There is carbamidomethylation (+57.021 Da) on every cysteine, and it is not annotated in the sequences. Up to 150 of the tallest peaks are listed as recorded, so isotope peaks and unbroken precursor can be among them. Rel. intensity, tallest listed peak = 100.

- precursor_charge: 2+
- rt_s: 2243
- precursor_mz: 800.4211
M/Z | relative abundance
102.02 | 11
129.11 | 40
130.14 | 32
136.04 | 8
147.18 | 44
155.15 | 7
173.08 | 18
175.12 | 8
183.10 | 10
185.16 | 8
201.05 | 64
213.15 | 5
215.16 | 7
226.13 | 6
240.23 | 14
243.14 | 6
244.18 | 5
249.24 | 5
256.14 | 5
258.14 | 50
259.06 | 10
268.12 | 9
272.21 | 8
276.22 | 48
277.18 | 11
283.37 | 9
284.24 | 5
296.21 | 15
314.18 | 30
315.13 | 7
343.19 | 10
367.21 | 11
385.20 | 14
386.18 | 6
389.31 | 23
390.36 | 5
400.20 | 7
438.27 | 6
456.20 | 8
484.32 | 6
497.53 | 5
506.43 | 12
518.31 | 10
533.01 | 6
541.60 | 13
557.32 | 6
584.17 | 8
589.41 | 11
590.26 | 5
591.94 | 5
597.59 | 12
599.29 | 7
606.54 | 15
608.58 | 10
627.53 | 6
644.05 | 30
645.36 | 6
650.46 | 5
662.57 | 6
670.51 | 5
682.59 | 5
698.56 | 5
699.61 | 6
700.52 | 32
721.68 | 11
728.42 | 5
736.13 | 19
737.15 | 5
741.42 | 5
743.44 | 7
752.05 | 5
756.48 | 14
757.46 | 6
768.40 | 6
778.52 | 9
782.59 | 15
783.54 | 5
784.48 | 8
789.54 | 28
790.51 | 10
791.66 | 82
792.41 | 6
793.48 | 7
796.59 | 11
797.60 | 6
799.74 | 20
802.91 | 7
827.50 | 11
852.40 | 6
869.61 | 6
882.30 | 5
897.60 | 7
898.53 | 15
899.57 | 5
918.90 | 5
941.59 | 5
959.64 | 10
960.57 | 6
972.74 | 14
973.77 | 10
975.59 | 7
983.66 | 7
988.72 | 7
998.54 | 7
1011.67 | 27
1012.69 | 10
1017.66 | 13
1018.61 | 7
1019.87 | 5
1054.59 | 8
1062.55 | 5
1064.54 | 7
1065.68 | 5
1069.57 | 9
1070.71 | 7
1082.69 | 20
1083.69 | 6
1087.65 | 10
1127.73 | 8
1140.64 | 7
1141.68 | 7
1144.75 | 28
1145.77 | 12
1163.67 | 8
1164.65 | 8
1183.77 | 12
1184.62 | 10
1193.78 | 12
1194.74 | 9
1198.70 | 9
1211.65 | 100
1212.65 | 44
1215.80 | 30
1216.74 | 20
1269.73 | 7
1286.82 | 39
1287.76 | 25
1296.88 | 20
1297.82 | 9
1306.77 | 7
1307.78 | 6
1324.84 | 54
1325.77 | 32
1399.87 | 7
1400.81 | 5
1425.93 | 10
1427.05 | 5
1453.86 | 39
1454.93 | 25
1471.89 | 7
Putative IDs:
- EAIAAGDRLNAEIEK | high
Matched intensity: 56% | Backbone bonds with an ion: 14 of 14 | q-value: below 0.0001 | Protein's organism: Toxoplasma gondii
Ions assigned: 1211.65 b12, 791.66 precursor-H2O²⁺, 201.05 b2, 1324.84 b13, 276.22 y2, 147.18 y1, 1212.65 b12 M+1, 1286.82 y12, 1453.86 b14, 700.52 y13²⁺, 1325.77 b13 M+1, 1215.80 y11, 314.18 b3, 644.05 y12²⁺, 1144.75 y10, 1011.67 b10, 1287.76 y12 M+1, 1454.93 b14 M+1, 389.31 y3, 1082.69 b11, 1216.74 y11 M+1, 736.13 y14²⁺, 606.54 b12²⁺, 296.21 b3-H2O, 385.20 b4, 756.48 a8, 972.74 y8, 1183.77 a12, 1193.78 b12-H2O, 1145.77 y10 M+1, 506.43 b10²⁺, 589.41 y5, 1087.65 y9, 183.10 b2-H2O, 518.31 y4, 1012.69 b10 M+1, 973.77 y8 M+1, 608.58 y11²⁺, 1198.70 y11-NH3, 784.48 b8, 1127.73 y10-NH3, 1399.87 y13, 983.66 a10, 897.60 b9, 1269.73 y12-NH3, 1306.77 b13-H2O, 869.61 a9, 1083.69 b11 M+1, 438.27 b5-H2O, 390.36 y3 M+1, 590.26 y5 M+1, 1400.81 y13 M+1

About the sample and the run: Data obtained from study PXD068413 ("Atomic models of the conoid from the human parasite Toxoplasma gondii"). The sample derives from Toxoplasma gondii. Cryo-EM structures of the Toxoplasma gondii conoid complexes were determined and conoid proteins identified. Proteomics of isolated conoid preparations (gel-separated, pooled sections) supported protein identification; a single run is deposited. The peptides come from proteins digested with trypsin. Acquisition instrument: Orbitrap Eclipse. Fragment tolerance: 0.5 m/z.